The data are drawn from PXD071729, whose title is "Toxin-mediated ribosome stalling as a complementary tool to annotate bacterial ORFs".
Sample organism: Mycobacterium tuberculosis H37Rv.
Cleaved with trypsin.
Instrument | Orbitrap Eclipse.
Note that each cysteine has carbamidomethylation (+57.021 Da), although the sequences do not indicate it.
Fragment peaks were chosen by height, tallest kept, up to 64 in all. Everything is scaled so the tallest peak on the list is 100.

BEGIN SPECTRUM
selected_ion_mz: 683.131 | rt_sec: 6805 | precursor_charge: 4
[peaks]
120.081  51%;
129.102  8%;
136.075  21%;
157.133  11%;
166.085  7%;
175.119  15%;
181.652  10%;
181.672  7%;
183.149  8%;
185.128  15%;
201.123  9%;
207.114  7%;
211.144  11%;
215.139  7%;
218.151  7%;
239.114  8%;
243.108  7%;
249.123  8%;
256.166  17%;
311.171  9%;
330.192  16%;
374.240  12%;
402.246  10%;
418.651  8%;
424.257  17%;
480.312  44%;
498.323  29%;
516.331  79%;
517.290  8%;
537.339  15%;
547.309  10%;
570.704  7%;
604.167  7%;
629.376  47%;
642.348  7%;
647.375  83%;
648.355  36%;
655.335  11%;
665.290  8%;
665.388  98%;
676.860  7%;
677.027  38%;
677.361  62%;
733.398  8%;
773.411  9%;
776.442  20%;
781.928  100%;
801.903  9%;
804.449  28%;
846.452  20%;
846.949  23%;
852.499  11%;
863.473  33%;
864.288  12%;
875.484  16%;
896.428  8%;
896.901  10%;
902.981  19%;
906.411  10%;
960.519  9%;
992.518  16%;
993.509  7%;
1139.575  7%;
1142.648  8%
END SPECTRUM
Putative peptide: IAAIVASAIEYEIKDPGLAGVTITDAK
Confidence: high, 90%
Explained intensity: 15%
Backbone bonds with an ion: 9 of 26
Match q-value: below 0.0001
Taxon: Mycobacterium tuberculosis
Residues the ladder does not order: I1-A2, I4-I9, E10-D15, P16-L18, G20-V21, I23-D25, A26-K27
Fragment ions: {"y_2": 218.151, "y_5": 547.309, "y_6": 648.355, "y_8": 804.449, "y_9": 875.484, "y_12": 1142.648, "y_18++": 960.519, "b_2": 185.128, "b_3": 256.166, "y_1-H2O": 129.102, "y_2-NH3": 201.123, "a_2": 157.133, "Y immonium": 136.075}